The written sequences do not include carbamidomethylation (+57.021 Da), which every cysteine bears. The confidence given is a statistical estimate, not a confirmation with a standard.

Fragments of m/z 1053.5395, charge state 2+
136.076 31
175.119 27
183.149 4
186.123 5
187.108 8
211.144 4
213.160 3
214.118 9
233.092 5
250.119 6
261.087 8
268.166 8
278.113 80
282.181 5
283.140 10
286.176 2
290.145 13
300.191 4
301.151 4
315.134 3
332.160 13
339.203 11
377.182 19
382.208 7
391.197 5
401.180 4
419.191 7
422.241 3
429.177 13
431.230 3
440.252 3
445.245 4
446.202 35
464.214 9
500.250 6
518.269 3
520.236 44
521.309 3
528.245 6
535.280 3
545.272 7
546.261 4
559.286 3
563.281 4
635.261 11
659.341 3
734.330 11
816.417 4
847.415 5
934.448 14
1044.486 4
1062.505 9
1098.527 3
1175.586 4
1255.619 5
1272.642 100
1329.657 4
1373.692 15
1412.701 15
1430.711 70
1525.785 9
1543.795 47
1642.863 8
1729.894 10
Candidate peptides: {"YNVSVLGTPIQSIVDTEDR": "very strong"}
Modified residues: none | Precursor mass error: +0.2 ppm | Share of listed intensity explained: 89% | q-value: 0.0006 | Residues whose order the peaks leave open: Y1-N2
Annotated peaks:
136.076 31 immonium Y
175.119 27 y1
183.149 4 internal-PI-CO
186.123 5 internal-NV-CO
187.108 8 internal-VS
211.144 4 internal-PI
213.160 3 internal-VL
214.118 9 internal-NV
233.092 5 none
250.119 6 a2
261.087 8 b2-NH3
268.166 8 internal-VSV-H2O
278.113 80 b2
282.181 5 internal-SVL-H2O
283.140 10 internal-NVS-H2O
286.176 2 internal-VSV
290.145 13 y2
300.191 4 internal-SVL
301.151 4 internal-NVS
315.134 3 none
332.160 13 none
339.203 11 internal-PIQ
377.182 19 b3
382.208 7 none
391.197 5 none
401.180 4 y3-H2O
419.191 7 y3
422.241 3 none
429.177 13 none
431.230 3 none
440.252 3 internal-TPIQ
445.245 4 none
446.202 35 b4-H2O
464.214 9 b4
500.250 6 none
518.269 3 none
520.236 44 y4
521.309 3 none
528.245 6 none
535.280 3 a5
545.272 7 b5-H2O
546.261 4 none
559.286 3 none
563.281 4 b5
635.261 11 y5
659.341 3 b6-NH3
734.330 11 y6
816.417 4 b8-H2O
847.415 5 y7
934.448 14 y8
1044.486 4 y9-H2O
1062.505 9 y9
1098.527 3 none
1175.586 4 y10
1255.619 5 y11-NH3
1272.642 100 y11
1329.657 4 none
1373.692 15 y12
1412.701 15 y13-H2O
1430.711 70 y13
1525.785 9 y14-H2O
1543.795 47 y14
1642.863 8 y15
1729.894 10 y16

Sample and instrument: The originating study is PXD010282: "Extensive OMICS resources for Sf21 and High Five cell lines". Organisms in this study: Spodoptera frugiperda and Trichoplusia ni. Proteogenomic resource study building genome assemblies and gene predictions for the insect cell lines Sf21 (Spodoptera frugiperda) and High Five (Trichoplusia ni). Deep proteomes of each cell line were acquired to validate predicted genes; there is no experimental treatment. Experimental condition: strain: Sf21; material: cells; extract: tryptic peptides, high pH reversed-phase prefractionated; method: MaxQuant Andromeda peak list, HCD FTMS. Protease used: trypsin. Peaks come from MaxQuant's processed lists, in which most multiply charged fragments are given as 1+.